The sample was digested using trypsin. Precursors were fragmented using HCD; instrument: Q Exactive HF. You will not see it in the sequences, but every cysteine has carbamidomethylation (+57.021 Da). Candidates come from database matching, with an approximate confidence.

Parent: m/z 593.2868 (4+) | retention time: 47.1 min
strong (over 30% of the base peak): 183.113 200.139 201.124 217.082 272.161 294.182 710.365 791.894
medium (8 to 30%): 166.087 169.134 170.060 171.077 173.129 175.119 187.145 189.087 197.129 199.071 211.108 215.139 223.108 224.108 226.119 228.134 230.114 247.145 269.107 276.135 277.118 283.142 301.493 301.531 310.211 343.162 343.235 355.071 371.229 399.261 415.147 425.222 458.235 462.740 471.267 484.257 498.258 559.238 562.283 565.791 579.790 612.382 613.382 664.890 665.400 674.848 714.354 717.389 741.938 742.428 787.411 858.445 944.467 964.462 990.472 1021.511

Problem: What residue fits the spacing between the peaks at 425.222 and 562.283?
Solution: The spacing comes out at 137.061. That corresponds to histidine (H), residue mass 137.059.

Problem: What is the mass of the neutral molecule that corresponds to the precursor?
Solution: 2369.118 Da, calculated as (m/z − 1.00728) × 4.

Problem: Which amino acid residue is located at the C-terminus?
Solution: K, lysine.

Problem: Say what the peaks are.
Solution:
ion	m/z
y2 +FK	294.182
y3 +M	425.222
y4 +H	562.283
y7^3 +VAD	283.142
y8 +P	944.467
y11^2 +FTR	674.848
y12^2 +A	710.365
y13^2 +Y	791.894
b2 +NL	228.134
b3 +D	343.162
b5 +TD	559.238
b2-17	211.108
b17-18^2	964.462
a2	200.139

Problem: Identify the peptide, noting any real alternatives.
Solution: NLDTDTQYAFTRPVADHMFK
Conf.: 0.99

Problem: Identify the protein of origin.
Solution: Fructose-bisphosphate aldolase (fbaA, A0ABY6I8X1), residues 271 to 290.

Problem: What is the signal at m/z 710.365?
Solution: m/z 710.365 corresponds to y12^2, i.e. the last 12 residues (AFTRPVADHMFK), charge 2+.

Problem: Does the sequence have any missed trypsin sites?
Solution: There are none.

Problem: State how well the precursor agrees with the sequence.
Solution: The mass error is +3.0 ppm, as the calculated m/z is 593.2850.